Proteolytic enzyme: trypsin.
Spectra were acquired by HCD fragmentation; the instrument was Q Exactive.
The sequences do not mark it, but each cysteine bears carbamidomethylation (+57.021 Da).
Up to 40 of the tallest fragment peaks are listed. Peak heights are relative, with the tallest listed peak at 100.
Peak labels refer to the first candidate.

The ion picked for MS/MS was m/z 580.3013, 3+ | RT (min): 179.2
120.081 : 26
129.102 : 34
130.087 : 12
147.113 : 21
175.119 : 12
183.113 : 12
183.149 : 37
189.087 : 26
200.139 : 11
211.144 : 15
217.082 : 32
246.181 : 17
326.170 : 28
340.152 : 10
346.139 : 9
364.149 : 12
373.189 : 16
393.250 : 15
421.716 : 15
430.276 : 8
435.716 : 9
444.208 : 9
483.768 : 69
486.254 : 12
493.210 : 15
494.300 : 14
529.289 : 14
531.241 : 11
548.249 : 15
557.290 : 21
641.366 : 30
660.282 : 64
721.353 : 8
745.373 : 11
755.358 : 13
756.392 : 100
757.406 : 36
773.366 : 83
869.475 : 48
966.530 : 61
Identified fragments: 147.113 y_1 +K; 246.181 y_2 +V; 393.250 y_3 +F; 494.300 y_4 +T; 641.366 y_5 +F; 756.392 y_6 +D; 869.475 y_7 +L; 966.530 y_8 +P; 483.768 y_8++; 217.082 b_2 +TD; 531.241 b_5 +GKE; 660.282 b_6 +E; 773.366 b_7 +L; 435.716 b_8++ +P; 129.102 y_1-H2O; 130.087 y_1-NH3; 755.358 b_7-H2O; 189.087 a_2; 745.373 a_7; 183.149 int LP-CO; 211.144 int LP; 326.170 int PLD; 346.139 int DFT-H2O; 364.149 int DFT; 444.208 int GKEE; 721.353 int PLDFTF; 120.081 imm F
Ranking:
1) TDGKEELPLDFTFVK (99%)
Modifications: none; Elemental formula: C80H123N17O26; Theoretical neutral mass: 1737.8825 Da; Matched intensity: 81%; Stretches of unproven order: T1-D2, G3-E5